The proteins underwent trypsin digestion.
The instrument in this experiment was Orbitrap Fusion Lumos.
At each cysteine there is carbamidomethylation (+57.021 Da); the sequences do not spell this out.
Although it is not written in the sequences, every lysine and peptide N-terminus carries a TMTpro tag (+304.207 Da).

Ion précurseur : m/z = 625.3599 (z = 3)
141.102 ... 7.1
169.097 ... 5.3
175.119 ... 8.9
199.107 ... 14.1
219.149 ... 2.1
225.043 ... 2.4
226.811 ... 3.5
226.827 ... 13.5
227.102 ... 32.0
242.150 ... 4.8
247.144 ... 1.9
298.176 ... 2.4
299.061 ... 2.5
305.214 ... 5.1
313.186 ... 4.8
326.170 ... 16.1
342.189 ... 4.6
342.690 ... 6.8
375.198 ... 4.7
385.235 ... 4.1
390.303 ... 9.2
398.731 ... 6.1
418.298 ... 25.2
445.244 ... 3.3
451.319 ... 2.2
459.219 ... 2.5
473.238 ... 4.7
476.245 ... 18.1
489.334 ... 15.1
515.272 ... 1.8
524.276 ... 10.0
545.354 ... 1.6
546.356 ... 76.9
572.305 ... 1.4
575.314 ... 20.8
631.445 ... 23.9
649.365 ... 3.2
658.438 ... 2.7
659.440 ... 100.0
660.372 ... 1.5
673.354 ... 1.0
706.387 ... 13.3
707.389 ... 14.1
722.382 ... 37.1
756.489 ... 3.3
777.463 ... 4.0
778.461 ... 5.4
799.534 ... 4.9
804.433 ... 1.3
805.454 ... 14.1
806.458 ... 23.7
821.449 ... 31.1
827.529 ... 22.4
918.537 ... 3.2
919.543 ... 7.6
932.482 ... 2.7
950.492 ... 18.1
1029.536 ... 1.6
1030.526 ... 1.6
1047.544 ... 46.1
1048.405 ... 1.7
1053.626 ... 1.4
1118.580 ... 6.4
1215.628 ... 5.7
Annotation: 175.12 is y1 +R, 375.20 is y3 +AE, 476.25 is y4 +T, 575.31 is y5 +V, 722.38 is y6 +F, 821.45 is y7 +V, 950.49 is y8 +E, 1047.54 is y9 +P, 524.28 is y9²⁺, 1118.58 is y10 +A, 1215.63 is y11 +P, 418.30 is b1 +I, 489.33 is b2 +A, 546.36 is b3 +G, 659.44 is b4 +L, 756.49 is b5 +P, 827.53 is b6 +A, 1053.63 is b8 +PE, 459.22 is y4-NH3, 932.48 is y8-H2O, 1029.54 is y9-H2O, 1030.53 is y9-NH3, 515.27 is y9-H2O²⁺, 390.30 is a1, 631.45 is a4, 799.53 is a6, 141.10 is int(PA-CO), 169.10 is int(PA), 199.11 is int(PE-CO), 219.15 is int(VF-CO), 227.10 is int(PE), 242.15 is int(AGL), 247.14 is int(VF), 326.17 is int(PEV), 473.24 is int(PEVF), 572.31 is int(PEVFV), 673.35 is int(PEVFVT), 305.21 is cleaved tag
Candidate sequences:
  IAGLPAPEVFVTAER | near certain
Calculated monoisotopic mass: 1873.0634 Da | Matched intensity: 79% | Backbone bonds with an ion: 13 of 14 | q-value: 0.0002